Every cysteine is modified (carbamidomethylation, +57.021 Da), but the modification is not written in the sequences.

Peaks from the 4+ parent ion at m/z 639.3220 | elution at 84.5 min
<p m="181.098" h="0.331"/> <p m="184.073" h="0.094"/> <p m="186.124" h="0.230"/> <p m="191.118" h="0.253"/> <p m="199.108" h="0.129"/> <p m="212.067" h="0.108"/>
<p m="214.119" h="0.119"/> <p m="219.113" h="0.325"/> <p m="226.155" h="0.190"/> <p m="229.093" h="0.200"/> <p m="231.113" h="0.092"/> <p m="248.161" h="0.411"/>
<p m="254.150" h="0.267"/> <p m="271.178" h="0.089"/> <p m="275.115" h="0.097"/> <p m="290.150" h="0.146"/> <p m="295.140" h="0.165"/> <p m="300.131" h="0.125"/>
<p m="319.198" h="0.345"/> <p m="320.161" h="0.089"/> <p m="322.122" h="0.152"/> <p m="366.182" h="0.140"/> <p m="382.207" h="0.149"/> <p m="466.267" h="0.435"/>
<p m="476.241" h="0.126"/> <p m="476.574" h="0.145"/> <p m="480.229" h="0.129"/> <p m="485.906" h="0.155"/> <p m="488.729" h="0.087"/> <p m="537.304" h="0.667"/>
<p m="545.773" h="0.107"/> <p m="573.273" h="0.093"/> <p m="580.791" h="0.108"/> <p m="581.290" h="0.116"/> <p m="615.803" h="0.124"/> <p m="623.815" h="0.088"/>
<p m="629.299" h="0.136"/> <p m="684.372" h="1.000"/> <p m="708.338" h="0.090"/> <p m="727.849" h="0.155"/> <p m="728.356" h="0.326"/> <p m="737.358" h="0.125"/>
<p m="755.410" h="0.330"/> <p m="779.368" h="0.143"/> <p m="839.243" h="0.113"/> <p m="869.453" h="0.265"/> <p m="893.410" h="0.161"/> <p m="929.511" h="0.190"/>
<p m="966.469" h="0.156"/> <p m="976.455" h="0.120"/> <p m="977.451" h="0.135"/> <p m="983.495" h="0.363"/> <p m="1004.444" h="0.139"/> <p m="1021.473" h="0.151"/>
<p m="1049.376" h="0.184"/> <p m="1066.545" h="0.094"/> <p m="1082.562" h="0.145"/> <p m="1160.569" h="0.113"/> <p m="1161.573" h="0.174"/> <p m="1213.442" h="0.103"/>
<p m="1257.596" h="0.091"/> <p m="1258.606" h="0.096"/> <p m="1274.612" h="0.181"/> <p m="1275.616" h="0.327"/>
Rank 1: GPVQNLDDHLANPTVNNAFAFATK (very strong, 99%)
Mods: none
Elemental formula: C113H172N32O36
Calculated mass: 2553.2612 Da
Mass error: -0.9 ppm
Intensity explained: 67%
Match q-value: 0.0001
Residues whose order the peaks leave open: G1-V3, N5-H9, L10-A11, P13-T14, T23-K24
Marked peaks: PT-H2O internal at 181.098, VN-CO internal at 186.124, AF-CO internal at 191.118, PT internal at 199.108, VN internal at 214.119, AF internal at 219.113, a3 at 226.155, NN internal at 229.093, y2 at 248.161, b3 at 254.150, AFA internal at 290.150, NNA internal at 300.131, y3 at 319.198, FAT internal at 320.161, FAF internal at 366.182, b4 at 382.207, y4 at 466.267, b9++ at 488.729, y5 at 537.304, b11++ at 580.791, b11++ iso1 at 581.290, b12-NH3++ at 629.299, y6 at 684.372, b14-H2O++ at 727.849, y7 at 755.410, y8 at 869.453, y9-NH3 at 966.469, b9 at 976.455, b9 iso1 at 977.451, y9 at 983.495, y10 at 1082.562, b11 at 1160.569, b12-NH3 at 1257.596, b12-NH3 iso1 at 1258.606, b12 at 1274.612

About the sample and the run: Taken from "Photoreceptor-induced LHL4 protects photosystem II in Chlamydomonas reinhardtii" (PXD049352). The sample originates from Chlamydomonas reinhardtii. The study examines how the LHC-like protein LHL4, induced by UV-B and blue light photoreceptor signalling in Chlamydomonas reinhardtii, protects photosystem II under light stress. Crosslinking mass spectrometry was applied to LHL4-containing blue native gel bands from thylakoids to map its interaction with monomeric photosystem II core complexes. The enzyme used for digestion was trypsin. Instrument of acquisition: Orbitrap Exploris 480.